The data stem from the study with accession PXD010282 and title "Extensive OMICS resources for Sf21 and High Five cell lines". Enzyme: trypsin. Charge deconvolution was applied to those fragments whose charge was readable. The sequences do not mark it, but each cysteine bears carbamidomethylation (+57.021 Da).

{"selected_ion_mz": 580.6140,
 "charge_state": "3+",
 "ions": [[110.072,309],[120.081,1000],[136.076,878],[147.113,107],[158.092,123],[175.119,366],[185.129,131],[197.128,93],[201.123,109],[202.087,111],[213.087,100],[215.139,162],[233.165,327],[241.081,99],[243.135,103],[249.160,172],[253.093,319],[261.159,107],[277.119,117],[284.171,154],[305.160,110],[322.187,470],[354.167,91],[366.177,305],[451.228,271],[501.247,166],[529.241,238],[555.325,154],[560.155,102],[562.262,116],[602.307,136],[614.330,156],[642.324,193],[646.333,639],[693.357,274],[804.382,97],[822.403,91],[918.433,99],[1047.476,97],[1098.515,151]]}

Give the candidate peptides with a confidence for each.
{"YIDHIFEELEEFR": "99%"}

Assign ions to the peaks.
m/z 110.072: immonium H
m/z 120.081: immonium F
m/z 136.076: immonium Y
m/z 158.092: y1-NH3
m/z 175.119: y1
m/z 215.139: EL-CO internal
m/z 233.165: IF-CO internal
m/z 243.135: EL internal
m/z 249.160: a2
m/z 253.093: DH internal
m/z 261.159: IF internal
m/z 277.119: FE internal
m/z 305.160: y2-NH3
m/z 322.187: y2
m/z 366.177: IDH internal
m/z 451.228: y3
m/z 501.247: a4
m/z 529.241: b4
m/z 562.262: y4-H2O
m/z 614.330: a5
m/z 642.324: b5
m/z 693.357: y5
m/z 804.382: y6-H2O
m/z 822.403: y6
m/z 918.433: b7
m/z 1047.476: b8
m/z 1098.515: y8

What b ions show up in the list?
b4, b5, b7 and b8.

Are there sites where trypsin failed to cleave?
Missed cleavages: none.

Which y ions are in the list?
y1, y2, y3, y5, y6 and y8.

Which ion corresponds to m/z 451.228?
Peak at m/z 451.228, assigned y3: the last 3 residues (EFR), charge 1+.